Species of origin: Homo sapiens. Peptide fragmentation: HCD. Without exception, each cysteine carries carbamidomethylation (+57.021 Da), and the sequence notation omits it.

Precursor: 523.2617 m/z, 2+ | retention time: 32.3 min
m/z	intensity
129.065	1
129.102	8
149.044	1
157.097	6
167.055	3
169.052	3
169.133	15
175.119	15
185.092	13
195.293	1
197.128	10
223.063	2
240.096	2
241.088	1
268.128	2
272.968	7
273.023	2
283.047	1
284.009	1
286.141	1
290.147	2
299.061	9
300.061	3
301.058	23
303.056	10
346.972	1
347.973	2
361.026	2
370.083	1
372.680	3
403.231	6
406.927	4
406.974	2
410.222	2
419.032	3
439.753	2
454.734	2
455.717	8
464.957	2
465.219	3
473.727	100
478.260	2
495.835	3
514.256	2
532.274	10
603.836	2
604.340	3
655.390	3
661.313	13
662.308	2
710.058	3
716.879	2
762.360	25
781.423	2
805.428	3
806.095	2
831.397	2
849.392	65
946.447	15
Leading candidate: VPSTEEIDR [almost certain, 99%]
Mods: none
Mass error: +0.1 ppm
Share of listed intensity explained: 68%
Backbone bonds with an ion: 8 of 8
Protein match: Pre-mRNA-splicing factor SYF2 (SYF2, O95926)
Protein positions: 173-181
Organism: Homo sapiens
Measured neutral mass: 1044.509 Da
Stretches of unproven order: none
Assigned peaks: 157.097 (PS-CO internal) | 169.133 (a2) | 175.119 (y1) | 185.092 (PS internal) | 197.128 (b2) | 268.128 (PST-H2O internal) | 286.141 (PST internal) | 290.147 (y2) | 372.680 (y6-H2O 2+) | 403.231 (y3) | 465.219 (y8-NH3 2+) | 473.727 (y8 2+) | 514.256 (b5) | 532.274 (y4) | 661.313 (y5) | 762.360 (y6) | 831.397 (y7-H2O) | 849.392 (y7) | 946.447 (y8)